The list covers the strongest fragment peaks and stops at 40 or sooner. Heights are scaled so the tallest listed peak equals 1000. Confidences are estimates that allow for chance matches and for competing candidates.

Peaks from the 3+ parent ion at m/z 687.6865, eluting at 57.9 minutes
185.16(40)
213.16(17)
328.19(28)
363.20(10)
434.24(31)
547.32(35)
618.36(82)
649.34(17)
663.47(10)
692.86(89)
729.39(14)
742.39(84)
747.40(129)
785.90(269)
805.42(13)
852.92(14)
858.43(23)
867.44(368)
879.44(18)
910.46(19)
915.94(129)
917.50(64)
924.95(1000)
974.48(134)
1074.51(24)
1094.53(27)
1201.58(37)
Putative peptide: unknown

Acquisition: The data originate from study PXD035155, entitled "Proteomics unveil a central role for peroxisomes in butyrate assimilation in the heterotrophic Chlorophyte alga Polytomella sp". In terms of species, the sample is from Polytomella sp. SAG 198.80. Total cell proteins stacked in 12% SDS-PAGE, in-gel trypsin digestion; nanoLC-MS/MS on Ultimate 3000 RSLCnano with C18 column (80 min gradient) and Q Exactive HF; label-free MS1 quantification. Sample conditions: strain: SAG 198.80; material: cells; medium: HAP medium with acetate (1 gC/L); time: exponential growth phase. Proteolytic enzyme: trypsin. Instrument of acquisition: Q Exactive HF.